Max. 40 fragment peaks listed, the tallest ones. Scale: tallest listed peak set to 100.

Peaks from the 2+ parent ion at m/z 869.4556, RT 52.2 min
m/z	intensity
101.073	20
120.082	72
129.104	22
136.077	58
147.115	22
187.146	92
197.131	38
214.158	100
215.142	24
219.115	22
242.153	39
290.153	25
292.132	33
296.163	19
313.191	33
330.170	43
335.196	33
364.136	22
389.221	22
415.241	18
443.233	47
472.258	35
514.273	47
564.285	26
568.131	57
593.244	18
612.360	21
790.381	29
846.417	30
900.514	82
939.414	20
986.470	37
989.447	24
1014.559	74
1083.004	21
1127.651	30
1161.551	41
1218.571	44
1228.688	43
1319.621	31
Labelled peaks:
900.51	y8
1014.56	y9
136.08	immonium Y
330.17	int. LTD
1228.69	y11
1127.65	y10
147.12	y1
364.14	b3-H2O
129.10	y1-H2O
101.07	immonium Q
593.24	b5-H2O
Peptide call: MSYQTINPLTDEVVK
Confidence in the match: 0.90
Runners-up: none
Mods: none; Share of listed intensity explained: 29%; Bonds covered: 5 of 14; Neutral mass: 1736.897 Da; Order not shown by the fragments: M1-Q4, P8-V14
Probably mixed in: QIAFAVVGDGEAETGPSMTSWHSTK, 3+, precursor 869.42. Ions: b2 242.15, b3 313.19, y3 335.20, y4 472.26, y7 846.42, y10 1161.55, y11 1218.57, y12 1319.62

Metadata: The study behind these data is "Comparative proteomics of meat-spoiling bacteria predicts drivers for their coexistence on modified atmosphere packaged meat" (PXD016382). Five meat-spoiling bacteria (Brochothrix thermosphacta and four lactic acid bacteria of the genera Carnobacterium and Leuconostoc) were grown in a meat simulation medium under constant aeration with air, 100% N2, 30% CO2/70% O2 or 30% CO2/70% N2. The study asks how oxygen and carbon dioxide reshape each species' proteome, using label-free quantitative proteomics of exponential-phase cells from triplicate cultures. Digest: trypsin. The instrument was Q Exactive HF-X, and the fragmentation method was HCD.